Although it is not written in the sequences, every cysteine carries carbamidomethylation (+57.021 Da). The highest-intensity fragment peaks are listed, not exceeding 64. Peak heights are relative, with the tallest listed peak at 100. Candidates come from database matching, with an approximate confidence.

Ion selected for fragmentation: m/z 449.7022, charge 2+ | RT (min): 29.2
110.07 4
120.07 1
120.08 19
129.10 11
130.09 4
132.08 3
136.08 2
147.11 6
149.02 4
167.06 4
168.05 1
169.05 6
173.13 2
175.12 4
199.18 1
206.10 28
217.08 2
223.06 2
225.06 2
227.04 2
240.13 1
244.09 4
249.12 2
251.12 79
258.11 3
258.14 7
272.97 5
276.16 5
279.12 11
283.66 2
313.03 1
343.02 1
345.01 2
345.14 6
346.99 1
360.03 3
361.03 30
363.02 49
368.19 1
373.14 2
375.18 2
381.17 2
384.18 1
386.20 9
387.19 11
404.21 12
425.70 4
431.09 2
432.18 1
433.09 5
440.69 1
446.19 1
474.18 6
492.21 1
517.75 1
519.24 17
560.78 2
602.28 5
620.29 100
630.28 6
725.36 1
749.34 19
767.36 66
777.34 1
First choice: MFTDQEK (0.99)
Formula: C38H59N9O14S | Precursor mass error: -0.4 ppm | Bond coverage: 6 of 6 | From protein: Coiled-coil domain-containing protein 90B, mitochondrial (CCDC90B, Q9GZT6) | Species: Homo sapiens | Neutral mass: 897.390 Da
Explained peaks:
147.11: y1
276.16: y2
404.21: y3
519.24: y4
620.29: y5
767.36: y6
384.18: y6^2
279.12: b2
129.10: y1-H2O
130.09: y1-NH3
258.14: y2-H2O
386.20: y3-H2O
387.19: y3-NH3
602.28: y5-H2O
749.34: y6-H2O
375.18: y6-H2O^2
251.12: a2
440.69: p-H2O^2
217.08: int(TD)
244.09: int(DQ)
249.12: int(FT)
258.11: int(QE)
345.14: int(TDQ)
373.14: int(DQE)
474.18: int(TDQE)
492.21: int(FTDQ)
120.08: imm. F

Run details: Taxonomy: Homo sapiens. Fragmentation was carried out by HCD.